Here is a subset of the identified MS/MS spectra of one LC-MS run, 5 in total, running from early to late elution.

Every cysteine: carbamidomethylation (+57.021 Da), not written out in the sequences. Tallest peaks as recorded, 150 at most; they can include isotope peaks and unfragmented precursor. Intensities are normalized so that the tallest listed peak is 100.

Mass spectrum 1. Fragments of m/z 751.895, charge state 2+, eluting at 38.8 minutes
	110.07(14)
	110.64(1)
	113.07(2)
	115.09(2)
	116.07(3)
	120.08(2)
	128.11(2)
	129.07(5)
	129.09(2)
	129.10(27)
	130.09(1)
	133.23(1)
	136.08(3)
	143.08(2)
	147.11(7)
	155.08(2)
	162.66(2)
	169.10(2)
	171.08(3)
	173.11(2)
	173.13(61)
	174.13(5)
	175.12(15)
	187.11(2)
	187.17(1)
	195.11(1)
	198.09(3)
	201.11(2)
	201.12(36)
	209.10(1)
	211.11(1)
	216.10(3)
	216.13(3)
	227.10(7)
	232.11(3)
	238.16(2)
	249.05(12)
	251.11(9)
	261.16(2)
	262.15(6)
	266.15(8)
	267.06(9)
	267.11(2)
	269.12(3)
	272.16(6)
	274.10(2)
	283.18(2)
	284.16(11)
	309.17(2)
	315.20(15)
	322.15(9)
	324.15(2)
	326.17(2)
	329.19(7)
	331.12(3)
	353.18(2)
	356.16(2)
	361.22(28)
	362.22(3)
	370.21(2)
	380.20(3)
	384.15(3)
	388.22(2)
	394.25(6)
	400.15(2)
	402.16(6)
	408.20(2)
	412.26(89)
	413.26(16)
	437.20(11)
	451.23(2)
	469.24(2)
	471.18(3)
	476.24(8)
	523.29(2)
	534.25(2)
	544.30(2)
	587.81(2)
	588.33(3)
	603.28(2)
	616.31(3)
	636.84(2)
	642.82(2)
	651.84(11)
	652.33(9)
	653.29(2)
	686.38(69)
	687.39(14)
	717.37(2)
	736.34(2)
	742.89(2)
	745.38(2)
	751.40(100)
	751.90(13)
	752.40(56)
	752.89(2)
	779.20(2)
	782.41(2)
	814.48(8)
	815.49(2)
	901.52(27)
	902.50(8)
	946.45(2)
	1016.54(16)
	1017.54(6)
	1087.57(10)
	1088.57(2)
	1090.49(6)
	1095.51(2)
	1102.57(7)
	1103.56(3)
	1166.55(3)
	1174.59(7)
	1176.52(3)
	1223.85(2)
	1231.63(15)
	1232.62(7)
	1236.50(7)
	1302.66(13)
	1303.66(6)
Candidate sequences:
1) SIAGSADSKPIDVSR (confidence 99%)
Explained intensity: 44%
From protein: Aminoacyl tRNA synthase complex-interacting multifunctional protein 1 (AIMP1, Q12904)
Position in protein: 140-154
Protein's organism: Homo sapiens
Measured neutral mass: 1501.775 Da
Peaks accounted for: 129.07 is internal-AG, 169.10 is internal-VS-H2O, 173.13 is a2, 174.13 is a2 isotope, 175.12 is y1, 187.11 is internal-VS, 198.09 is internal-AGS-H2O, 201.12 is b2, 216.10 is internal-AGS, 216.13 is internal-SK, 262.15 is y2, 272.16 is b3, 274.10 is internal-SAD, 326.17 is internal-PID, 329.19 is b4, 331.12 is internal-GSAD, 361.22 is y3, 362.22 is y3 isotope, 469.24 is b6-H2O, 476.24 is y4, 544.30 is y10^2, 587.81 is y11^2, 616.31 is y12^2, 642.82 is y13-H2O^2, 651.84 is y13^2, 686.38 is y6, 687.39 is y6 isotope, 742.89 is parent-H2O^2, 751.90 is parent^2, 814.48 is y7, 815.49 is y7 isotope, 901.52 is y8, 1016.54 is y9, 1017.54 is y9 isotope, 1087.57 is y10, 1088.57 is y10 isotope, 1174.59 is y11, 1231.63 is y12, 1232.62 is y12 isotope, 1302.66 is y13, 1303.66 is y13 isotope

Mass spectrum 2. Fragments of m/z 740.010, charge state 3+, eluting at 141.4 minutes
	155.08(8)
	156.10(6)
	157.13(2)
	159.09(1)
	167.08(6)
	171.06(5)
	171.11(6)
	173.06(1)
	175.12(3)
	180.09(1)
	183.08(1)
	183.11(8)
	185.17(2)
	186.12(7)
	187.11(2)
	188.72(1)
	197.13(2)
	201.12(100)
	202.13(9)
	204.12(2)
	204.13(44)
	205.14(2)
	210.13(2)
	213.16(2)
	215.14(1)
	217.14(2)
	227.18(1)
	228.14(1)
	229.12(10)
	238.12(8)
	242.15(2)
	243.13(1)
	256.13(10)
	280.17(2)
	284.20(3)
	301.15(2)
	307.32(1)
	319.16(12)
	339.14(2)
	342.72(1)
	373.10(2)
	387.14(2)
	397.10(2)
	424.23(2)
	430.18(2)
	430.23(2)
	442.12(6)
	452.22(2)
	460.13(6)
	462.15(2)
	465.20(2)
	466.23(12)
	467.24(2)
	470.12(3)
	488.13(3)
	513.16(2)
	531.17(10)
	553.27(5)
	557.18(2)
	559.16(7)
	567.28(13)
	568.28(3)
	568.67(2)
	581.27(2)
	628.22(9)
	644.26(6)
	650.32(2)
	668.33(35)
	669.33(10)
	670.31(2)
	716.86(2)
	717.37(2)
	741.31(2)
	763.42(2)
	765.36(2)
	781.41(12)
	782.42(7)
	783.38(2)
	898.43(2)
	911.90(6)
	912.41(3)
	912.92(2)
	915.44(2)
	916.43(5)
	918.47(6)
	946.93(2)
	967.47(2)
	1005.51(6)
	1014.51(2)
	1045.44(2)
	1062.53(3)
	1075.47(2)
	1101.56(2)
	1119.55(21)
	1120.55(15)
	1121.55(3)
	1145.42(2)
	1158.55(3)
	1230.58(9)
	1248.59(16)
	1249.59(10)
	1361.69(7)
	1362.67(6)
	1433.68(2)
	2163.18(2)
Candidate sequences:
1) LPCPGTCALEGGSHITTFDGK (confidence 90%)
Explained intensity: 46%
From protein: Mucin-2 (MUC2, Q02817)
Position in protein: 385-405
Protein's organism: Homo sapiens
Measured neutral mass: 2217.008 Da
Peaks accounted for: 186.12 is y2-H2O, 187.11 is y2-NH3, 204.13 is y2, 205.14 is y2 isotope, 238.12 is internal-PGT-H2O, 256.13 is internal-PGT, 301.15 is y3-H2O, 319.16 is y3, 339.14 is internal-GGSH, 465.20 is internal-TTFD, 466.23 is y4, 467.24 is y4 isotope, 567.28 is y5, 568.28 is y5 isotope, 650.32 is y6-H2O, 668.33 is y6, 669.33 is y6 isotope, 716.86 is y14^2, 781.41 is y7, 782.42 is y7 isotope, 915.44 is y18-H2O^2, 918.47 is y8, 1005.51 is y9, 1062.53 is y10, 1119.55 is y11, 1120.55 is y11 isotope, 1121.55 is y11 2nd isotope, 1230.58 is y12-H2O, 1248.59 is y12, 1249.59 is y12 isotope, 1361.69 is y13

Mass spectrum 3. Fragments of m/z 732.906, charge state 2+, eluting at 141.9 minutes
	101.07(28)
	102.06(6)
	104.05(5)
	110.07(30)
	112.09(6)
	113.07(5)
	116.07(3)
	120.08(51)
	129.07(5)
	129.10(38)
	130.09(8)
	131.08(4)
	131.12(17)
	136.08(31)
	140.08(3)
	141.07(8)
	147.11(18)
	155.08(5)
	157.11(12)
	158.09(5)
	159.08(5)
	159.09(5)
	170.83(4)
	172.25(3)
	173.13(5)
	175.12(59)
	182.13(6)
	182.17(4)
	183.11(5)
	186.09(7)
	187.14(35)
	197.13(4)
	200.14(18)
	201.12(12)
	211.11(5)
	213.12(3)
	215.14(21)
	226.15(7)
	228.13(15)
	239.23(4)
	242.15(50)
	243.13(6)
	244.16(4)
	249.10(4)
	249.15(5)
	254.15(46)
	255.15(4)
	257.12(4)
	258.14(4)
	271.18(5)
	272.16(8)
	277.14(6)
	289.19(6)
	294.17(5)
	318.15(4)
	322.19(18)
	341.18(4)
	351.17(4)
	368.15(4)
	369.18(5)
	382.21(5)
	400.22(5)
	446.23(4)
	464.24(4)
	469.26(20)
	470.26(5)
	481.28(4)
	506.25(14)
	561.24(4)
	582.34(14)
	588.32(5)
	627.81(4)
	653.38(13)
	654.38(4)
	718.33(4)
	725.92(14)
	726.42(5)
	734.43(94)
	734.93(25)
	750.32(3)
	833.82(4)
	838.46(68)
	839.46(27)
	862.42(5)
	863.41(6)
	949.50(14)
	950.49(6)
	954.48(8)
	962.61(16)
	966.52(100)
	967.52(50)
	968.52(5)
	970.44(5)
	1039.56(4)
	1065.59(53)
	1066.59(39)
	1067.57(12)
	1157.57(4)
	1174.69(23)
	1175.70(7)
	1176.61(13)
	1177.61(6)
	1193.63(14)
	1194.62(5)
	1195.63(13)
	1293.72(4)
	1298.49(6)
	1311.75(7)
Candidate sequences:
1) GTIQVQGQALFFR (confidence 99%)
Explained intensity: 58%
From protein: Putative protein-lysine deacylase ABHD14B (ABHD14B, Q96IU4)
Position in protein: 10-22
Protein's organism: Homo sapiens
Measured neutral mass: 1463.797 Da
Peaks accounted for: 101.07 is immonium Q, 112.09 is immonium R-NH3, 120.08 is immonium F, 131.08 is a2, 141.07 is b2-H2O, 157.11 is y1-H2O, 158.09 is y1-NH3, 159.08 is b2, 175.12 is y1, 186.09 is internal-QG, 187.14 is internal-TI-CO, 197.13 is internal-TI-H2O, 200.14 is internal-QV-CO, 215.14 is internal-TI, 228.13 is internal-QV, 242.15 is internal-IQ, 244.16 is a3, 254.15 is b3-H2O, 255.15 is b3-H2O isotope, 257.12 is internal-GQA, 272.16 is b3, 322.19 is y2, 382.21 is b4-H2O, 400.22 is b4, 469.26 is y3, 470.26 is y3 isotope, 481.28 is b5-H2O, 582.34 is y4, 653.38 is y5, 654.38 is y5 isotope, 838.46 is y7, 839.46 is y7 isotope, 949.50 is y8-NH3, 966.52 is y8, 967.52 is y8 isotope, 968.52 is y8 2nd isotope, 1065.59 is y9, 1066.59 is y9 isotope, 1176.61 is y10-NH3, 1177.61 is y10-NH3 isotope

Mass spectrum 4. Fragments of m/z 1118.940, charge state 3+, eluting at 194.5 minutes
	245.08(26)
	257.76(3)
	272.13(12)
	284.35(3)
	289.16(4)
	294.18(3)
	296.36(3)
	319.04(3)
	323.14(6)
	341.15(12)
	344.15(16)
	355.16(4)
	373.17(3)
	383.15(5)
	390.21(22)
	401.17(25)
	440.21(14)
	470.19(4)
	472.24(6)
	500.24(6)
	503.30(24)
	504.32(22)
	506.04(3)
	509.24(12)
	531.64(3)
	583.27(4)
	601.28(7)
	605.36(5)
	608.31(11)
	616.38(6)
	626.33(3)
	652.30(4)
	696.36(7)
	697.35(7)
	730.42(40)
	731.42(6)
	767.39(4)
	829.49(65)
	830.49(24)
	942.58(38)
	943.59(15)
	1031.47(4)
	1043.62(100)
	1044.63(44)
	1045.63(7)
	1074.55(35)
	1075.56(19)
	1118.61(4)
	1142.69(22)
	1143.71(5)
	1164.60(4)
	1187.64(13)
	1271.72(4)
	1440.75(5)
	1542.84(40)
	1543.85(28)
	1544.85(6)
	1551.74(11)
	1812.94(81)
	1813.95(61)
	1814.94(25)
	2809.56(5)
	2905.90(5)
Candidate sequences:
1) [+43.0058]-DAERDALNIETAIKTKGVDEVTIVNILTNR (confidence 90%)
Explained intensity: 72%
From protein: Annexin A2 (ANXA2, P07355)
Position in protein: 34-63
Protein's organism: Homo sapiens
Measured neutral mass: 3353.798 Da
Peaks accounted for: 245.08 is internal-DE, 272.13 is internal-GVD, 289.16 is y2, 344.15 is internal-VDE, 390.21 is y3, 401.17 is internal-GVDE, 503.30 is y4, 616.38 is y5, 730.42 is y6, 731.42 is y6 isotope, 829.49 is y7, 830.49 is y7 isotope, 942.58 is y8, 943.59 is y8 isotope, 1043.62 is y9, 1044.63 is y9 isotope, 1045.63 is y9 2nd isotope, 1142.69 is y10, 1271.72 is y11, 1542.84 is y14, 1543.85 is y14 isotope, 1544.85 is y14 2nd isotope, 1812.94 is b16, 1813.95 is b16 isotope, 1814.94 is b16 2nd isotope

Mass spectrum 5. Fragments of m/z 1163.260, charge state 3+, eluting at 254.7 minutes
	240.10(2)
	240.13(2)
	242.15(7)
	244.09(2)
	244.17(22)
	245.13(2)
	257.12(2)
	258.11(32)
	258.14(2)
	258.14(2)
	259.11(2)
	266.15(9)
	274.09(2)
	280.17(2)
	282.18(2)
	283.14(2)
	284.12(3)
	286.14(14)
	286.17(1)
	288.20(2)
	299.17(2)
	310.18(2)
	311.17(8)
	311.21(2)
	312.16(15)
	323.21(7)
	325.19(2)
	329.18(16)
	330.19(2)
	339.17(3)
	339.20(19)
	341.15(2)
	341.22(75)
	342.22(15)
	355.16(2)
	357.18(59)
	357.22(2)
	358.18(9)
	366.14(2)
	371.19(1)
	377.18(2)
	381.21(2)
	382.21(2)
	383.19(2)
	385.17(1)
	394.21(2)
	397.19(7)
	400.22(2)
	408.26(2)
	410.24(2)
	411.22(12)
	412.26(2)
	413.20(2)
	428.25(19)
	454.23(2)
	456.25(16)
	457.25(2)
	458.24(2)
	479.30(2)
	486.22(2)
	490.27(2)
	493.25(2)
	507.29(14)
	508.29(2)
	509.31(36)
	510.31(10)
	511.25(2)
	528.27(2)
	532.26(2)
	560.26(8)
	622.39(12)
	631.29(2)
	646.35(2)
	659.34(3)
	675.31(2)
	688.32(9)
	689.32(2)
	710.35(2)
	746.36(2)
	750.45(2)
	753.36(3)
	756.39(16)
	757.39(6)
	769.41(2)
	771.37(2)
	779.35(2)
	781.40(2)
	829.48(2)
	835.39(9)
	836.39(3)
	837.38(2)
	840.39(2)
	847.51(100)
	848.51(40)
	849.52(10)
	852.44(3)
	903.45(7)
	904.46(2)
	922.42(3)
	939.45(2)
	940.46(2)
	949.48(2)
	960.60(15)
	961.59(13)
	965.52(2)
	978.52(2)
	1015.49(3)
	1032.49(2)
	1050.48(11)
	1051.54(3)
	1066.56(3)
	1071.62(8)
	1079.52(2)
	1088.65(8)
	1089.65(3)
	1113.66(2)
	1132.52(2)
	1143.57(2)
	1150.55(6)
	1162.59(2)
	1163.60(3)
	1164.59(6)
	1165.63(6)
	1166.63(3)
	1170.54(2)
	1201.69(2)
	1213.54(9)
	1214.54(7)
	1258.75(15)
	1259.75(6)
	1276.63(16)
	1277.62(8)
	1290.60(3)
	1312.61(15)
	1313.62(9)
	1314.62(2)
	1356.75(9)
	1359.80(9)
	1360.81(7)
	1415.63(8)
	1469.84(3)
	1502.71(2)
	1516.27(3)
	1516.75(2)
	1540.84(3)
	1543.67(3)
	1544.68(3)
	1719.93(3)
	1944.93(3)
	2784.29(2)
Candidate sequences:
1) GEVVPPAM[+15.9949]YQFSQYVCQQTGLQIPQLPAPPK (confidence 90%)
Explained intensity: 45%
From protein: MICOS complex subunit MIC13 (MICOS13, Q5XKP0)
Position in protein: 45-75
Protein's organism: Homo sapiens
Measured neutral mass: 3486.758 Da
Peaks accounted for: 244.17 is y2, 258.14 is a3, 266.15 is internal-PPA, 282.18 is internal-LPA, 286.14 is b3, 323.21 is y3-H2O, 339.20 is internal-QIP, 341.22 is y3, 342.22 is y3 isotope, 400.22 is internal-QTGL, 410.24 is internal-QLPA, 412.26 is y4, 507.29 is internal-PQLPA, 508.29 is internal-PQLPA isotope, 509.31 is y5, 510.31 is y5 isotope, 622.39 is y6, 750.45 is y7, 847.51 is y8, 848.51 is y8 isotope, 849.52 is y8 2nd isotope, 960.60 is y9, 1071.62 is y10-NH3, 1088.65 is y10, 1089.65 is y10 isotope, 1258.75 is y12, 1259.75 is y12 isotope, 1359.80 is y13, 1360.81 is y13 isotope, 1469.84 is y14-H2O

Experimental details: Species: Homo sapiens. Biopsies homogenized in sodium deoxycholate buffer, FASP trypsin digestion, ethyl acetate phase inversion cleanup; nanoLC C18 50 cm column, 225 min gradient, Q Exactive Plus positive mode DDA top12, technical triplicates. Method used for fragmentation: HCD.